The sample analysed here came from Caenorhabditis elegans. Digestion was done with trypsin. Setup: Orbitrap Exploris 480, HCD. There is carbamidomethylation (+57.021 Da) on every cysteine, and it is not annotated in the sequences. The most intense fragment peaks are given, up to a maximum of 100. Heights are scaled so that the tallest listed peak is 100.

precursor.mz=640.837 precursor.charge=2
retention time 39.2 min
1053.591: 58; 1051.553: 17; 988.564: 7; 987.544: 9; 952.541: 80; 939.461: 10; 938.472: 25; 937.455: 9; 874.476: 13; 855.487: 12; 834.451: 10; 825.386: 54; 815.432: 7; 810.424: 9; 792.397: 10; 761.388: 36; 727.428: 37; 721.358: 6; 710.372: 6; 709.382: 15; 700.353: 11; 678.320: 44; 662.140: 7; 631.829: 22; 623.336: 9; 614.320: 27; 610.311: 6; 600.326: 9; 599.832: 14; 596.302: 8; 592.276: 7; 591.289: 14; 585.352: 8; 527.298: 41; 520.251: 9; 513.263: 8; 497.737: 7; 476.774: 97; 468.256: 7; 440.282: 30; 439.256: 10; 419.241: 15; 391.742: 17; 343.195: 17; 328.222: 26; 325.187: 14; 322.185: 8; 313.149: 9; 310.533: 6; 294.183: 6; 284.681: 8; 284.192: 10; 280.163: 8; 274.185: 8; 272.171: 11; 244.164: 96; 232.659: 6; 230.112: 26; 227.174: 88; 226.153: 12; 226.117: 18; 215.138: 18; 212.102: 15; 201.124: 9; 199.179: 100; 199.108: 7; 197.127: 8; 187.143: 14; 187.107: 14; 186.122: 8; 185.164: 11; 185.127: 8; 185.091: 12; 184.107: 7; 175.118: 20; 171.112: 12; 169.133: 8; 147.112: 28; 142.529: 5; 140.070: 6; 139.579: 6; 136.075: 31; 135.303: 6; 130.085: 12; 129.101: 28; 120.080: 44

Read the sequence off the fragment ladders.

The precursor, m/z 640.837 with charge state 2+, has neutral mass 1279.659 Da.

y series, read from the C-terminus, starting from water plus a proton (19.018):
y1 175.118: +156.100 = R
y2 272.171: +97.053 = P
y4 520.251: +248.080 = maybe M(+15.99) + T; order not shown
y5 591.289: +71.038 = A
y6 678.320: +87.031 = S
y7 825.386: +147.066 = F
y8 938.472: +113.086 = L/I
y9 1051.553: +113.081 = L/I
Gap from the last y ion to MH+: 229.11 = maybe Q + T; order not shown

b-ion series, N-terminus onward, starting at 1.007 (a proton):
b2 230.112: +229.105 = maybe Q + T; order not shown
b3 343.195: +113.083 = L/I

That gives [229.105]LLFSA[248.080]PR; these steps do not settle the rest. Leu and Ile weigh the same, so both are written L.

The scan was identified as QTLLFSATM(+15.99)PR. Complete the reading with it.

- QT: calculated 229.106, observed 229.105
- TM(+15.99): calculated 248.083, observed 248.080
Calculated mass 1279.659 Da; observed 1279.659 Da.

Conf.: 0.99
Annotated peaks:
- y1+, 175.118
- y2+, 272.171
- y4+, 520.251
- y5+, 591.289
- y6+, 678.320
- y7+, 825.386
- y8+, 938.472
- y9+, 1051.553
- b2+, 230.112
- b3+, 343.195
- y6-CH4SO+, 614.320
- y7-CH4SO+, 761.388
- y8-CH4SO+, 874.476
- b2-H2O+, 212.102
- b3-H2O+, 325.187
- b4-NH3+, 439.256
- parent-H2O++, 631.829
- int TLL, 328.222
- imm. F, 120.080